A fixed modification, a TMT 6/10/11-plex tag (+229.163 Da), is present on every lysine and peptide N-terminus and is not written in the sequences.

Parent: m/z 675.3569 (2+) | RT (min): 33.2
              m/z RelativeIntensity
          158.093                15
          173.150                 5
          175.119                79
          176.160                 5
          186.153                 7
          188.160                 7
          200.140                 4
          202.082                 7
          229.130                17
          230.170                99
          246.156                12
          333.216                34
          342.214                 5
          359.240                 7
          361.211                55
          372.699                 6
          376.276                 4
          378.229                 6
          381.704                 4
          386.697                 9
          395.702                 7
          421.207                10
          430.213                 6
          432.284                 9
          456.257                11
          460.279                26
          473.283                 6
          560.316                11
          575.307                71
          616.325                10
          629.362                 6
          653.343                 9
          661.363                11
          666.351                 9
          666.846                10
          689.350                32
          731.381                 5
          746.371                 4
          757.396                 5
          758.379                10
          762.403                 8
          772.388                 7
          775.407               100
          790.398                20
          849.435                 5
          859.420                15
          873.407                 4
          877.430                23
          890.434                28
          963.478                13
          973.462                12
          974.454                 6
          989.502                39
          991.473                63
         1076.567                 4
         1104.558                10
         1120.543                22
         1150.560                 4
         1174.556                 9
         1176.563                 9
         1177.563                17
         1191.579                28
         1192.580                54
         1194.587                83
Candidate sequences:
1. MVDNTSNIAR, 99%
Mods: only the fixed ones | Precursor mass error: +1.5 ppm | Share of listed intensity explained: 72% | Backbone bonds with an ion: 9 of 9 | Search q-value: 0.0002 | Organism: Drosophila melanogaster | Residues the ladder does not order: none
Annotation: 175.119 = y1 | 246.156 = y2 | 359.240 = y3 | 473.283 = y4 | 560.316 = y5 | 661.363 = y6 | 775.407 = y7 | 890.434 = y8 | 989.502 = y9 | 361.211 = b1 | 460.279 = b2 | 575.307 = b3 | 689.350 = b4 | 790.398 = b5 | 877.430 = b6 | 991.473 = b7 | 1104.558 = b8 | 158.093 = y1-NH3 | 229.130 = y2-NH3 | 342.214 = y3-NH3 | 456.257 = y4-NH3 | 757.396 = y7-H2O | 758.379 = y7-NH3 | 873.407 = y8-NH3 | 772.388 = b5-H2O | 859.420 = b6-H2O | 973.462 = b7-H2O | 974.454 = b7-NH3 | 333.216 = a1 | 432.284 = a2 | 762.403 = a5 | 849.435 = a6 | 963.478 = a7 | 1076.567 = a8 | 666.351 = p-H2O^2 | 666.846 = p-NH3^2 | 202.082 = internal-SN | 230.170 = intact tag

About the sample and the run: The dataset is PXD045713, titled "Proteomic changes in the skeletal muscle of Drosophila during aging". The sample analysed here came from Drosophila melanogaster. Conditions of this sample: run type: fraction series; strain: w1118; material: thorax (skeletal muscle), male; mixed conditions: age 1 week and 8 weeks; fraction: 14. Protease: trypsin. MS/MS on Orbitrap Fusion, fragmentation by HCD.